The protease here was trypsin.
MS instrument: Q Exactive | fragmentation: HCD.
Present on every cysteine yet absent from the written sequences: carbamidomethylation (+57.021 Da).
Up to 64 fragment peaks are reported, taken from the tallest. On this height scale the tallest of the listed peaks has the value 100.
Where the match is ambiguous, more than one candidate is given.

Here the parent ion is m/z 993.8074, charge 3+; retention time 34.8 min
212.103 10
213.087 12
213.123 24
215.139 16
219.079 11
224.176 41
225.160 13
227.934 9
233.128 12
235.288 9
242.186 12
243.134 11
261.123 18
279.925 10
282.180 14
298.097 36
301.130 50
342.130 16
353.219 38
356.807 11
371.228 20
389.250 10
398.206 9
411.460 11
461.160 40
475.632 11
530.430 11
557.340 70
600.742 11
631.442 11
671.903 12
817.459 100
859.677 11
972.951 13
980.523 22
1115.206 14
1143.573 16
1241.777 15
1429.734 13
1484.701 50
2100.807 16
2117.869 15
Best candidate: KLEYGSMLIYHCPDEYYPYPALTR, probability 90%
Modified residues: only the fixed ones | Chemical formula: C138H199N31O39S2 | Error: +0.7 ppm | Intensity explained: 72% | Precursor neutral mass: 2978.400 Da | Residues the ladder does not order: K1-L2, Y4-C12, P13-E15, P18-Y19, P20-A21, L22-R24
Fragment annotation: 213.087 int PD, 215.139 int LT, 219.079 int SM, 224.176 b2-H2O+, 225.160 b2-NH3+, 233.128 int YP-CO, 242.186 b2+, 243.134 int LE, 261.123 int YP, 282.180 int PAL, 298.097 int HC, 301.130 int YH, 342.130 int PDE, 353.219 b3-H2O+, 371.228 b3+, 389.250 y3+, 461.160 int YHC, 557.340 y5+, 817.459 y7+, 980.523 y8+, 1143.573 y9+, 1484.701 y12+